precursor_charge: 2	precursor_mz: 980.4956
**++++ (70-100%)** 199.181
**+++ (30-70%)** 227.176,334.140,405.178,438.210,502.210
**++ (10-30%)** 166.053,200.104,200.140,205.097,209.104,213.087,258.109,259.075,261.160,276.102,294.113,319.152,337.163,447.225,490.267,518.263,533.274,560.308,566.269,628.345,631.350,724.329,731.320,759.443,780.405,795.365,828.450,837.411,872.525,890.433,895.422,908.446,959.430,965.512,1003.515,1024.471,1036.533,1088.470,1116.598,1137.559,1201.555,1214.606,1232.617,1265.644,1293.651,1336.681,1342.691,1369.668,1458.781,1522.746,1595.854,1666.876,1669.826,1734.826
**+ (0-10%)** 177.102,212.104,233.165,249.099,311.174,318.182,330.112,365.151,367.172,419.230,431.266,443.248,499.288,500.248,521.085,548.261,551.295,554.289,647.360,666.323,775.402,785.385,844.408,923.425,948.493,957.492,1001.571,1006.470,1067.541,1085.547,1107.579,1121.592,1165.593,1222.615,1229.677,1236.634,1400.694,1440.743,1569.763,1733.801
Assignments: 166.053 y1+; 199.181 a2+; 227.176 b2+; 258.109 int. GEA; 276.102 y2-H2O+; 294.113 y2+; 318.182 int. IFG; 334.140 int. FGE; 337.163 int. QHA; 365.151 y3+; 367.172 int. TQH; 405.178 int. FGEA; 431.266 b4+; 438.210 y4-CH4SO+; 447.225 int. IFGE; 502.210 y4+; 560.308 b5+; 566.269 y5-CH4SO+; 631.350 b6+; 731.320 y6+; 759.443 b7+; 780.405 y7-CH4SO+; 844.408 y7+; 872.525 b8+; 948.493 precursor-CH4SO++; 959.430 y8+; 1001.571 b9+; 1024.471 y9-CH4SO+; 1088.470 y9+; 1116.598 b10+; 1137.559 y10-CH4SO+; 1201.555 y10+; 1229.677 b11+; 1265.644 y11-CH4SO+; 1336.681 y12-CH4SO+; 1400.694 y12+; 1458.781 b13+; 1522.746 y14-CH4SO+; 1595.854 b14+; 1666.876 b15+; 1669.826 y15-CH4SO+; 1733.801 y15+
ID: IIFGEAKIEDLTQHAQM[Oxidation]
Conf.: 99%
Elemental formula: C86H138N22O28S | Error: -0.3 ppm | Matched intensity: 57% | Cleavages seen: 13 of 16 | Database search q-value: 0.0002 | Species: Caenorhabditis elegans | Measured neutral mass: 1958.977 Da | Residues the ladder does not order: F3-G4, T12-Q13

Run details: This sample is of Caenorhabditis elegans origin. Meiotic nuclei isolated from young adults; anti-HA immunoprecipitation of SYP-4::HA, SDS-PAGE, in-gel trypsin or chymotrypsin digestion; nanoLC C18 (HSS T3) coupled to Orbitrap Fusion Lumos, positive mode, data-dependent MS/MS; Mascot search with phospho (STY). Conditions of this sample: strain: syp-4::ha(ie29); gfp::cosa-1(meIs8); genotype: HA-tagged SYP-4, GFP-tagged COSA-1; material: meiotic nuclei from germline; time: young adult (48 hours after L1); medium: peptone-enriched nematode growth medium with E. coli OP50; treatment: bait: anti-HA antibody (SYP-4::HA); extract: anti-HA immunoprecipitation, in-gel digestion. Digestion enzyme: chymotrypsin.